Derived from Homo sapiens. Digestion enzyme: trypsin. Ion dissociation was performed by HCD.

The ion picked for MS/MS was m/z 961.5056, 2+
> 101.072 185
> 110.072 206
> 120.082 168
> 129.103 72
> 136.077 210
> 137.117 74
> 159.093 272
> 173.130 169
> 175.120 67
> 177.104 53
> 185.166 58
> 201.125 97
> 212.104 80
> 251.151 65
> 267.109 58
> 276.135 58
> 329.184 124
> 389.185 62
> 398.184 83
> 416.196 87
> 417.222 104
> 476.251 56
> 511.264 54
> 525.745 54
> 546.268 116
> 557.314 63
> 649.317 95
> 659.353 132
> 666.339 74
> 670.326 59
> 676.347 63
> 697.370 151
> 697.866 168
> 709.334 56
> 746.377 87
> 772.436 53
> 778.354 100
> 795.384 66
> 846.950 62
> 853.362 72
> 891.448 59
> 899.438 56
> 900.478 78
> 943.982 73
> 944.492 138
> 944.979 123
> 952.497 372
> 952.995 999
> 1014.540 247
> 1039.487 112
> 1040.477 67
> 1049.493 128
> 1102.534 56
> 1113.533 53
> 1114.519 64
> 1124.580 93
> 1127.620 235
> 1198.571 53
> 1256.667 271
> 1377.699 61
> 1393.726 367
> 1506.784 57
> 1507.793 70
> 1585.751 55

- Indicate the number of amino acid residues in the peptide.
  Residues: 15.

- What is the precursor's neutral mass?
  1920.997 Da, where the mass equals 2 times (m/z − 1.00728).

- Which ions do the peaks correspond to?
  m/z 101.072: a1
m/z 110.072: imm. H
m/z 159.093: imm. W
m/z 175.120: y1
m/z 212.104: b2-H2O
m/z 251.151: internal IH
m/z 267.109: internal HE
m/z 398.184: b3-H2O
m/z 416.196: b3
m/z 417.222: y3
m/z 511.264: b4-H2O
m/z 546.268: y4
m/z 649.317: b5-NH3
m/z 659.353: y5
m/z 666.339: b5
m/z 697.370: y11²⁺
m/z 697.866: y11²⁺+i
m/z 772.436: y6
m/z 778.354: b6-NH3
m/z 795.384: b6
m/z 846.950: y13²⁺
m/z 891.448: b7-NH3
m/z 952.497: precursor-H2O²⁺
m/z 952.995: precursor-NH3²⁺
m/z 1014.540: y8
m/z 1127.620: y9
m/z 1256.667: y10
m/z 1393.726: y11

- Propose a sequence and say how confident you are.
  {"QTWIHEINQILENQR": "near certain, 99%"}

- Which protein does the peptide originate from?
  Triple functional domain protein (TRIO, O75962), residues 2260 to 2274.

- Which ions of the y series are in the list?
  y1, y3, y4, y5, y6, y8, y9, y10, y11 and y13.

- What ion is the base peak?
  Assignment for m/z 952.995: precursor-NH3²⁺, i.e. the whole peptide after loss of ammonia.

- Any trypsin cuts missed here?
  It has none.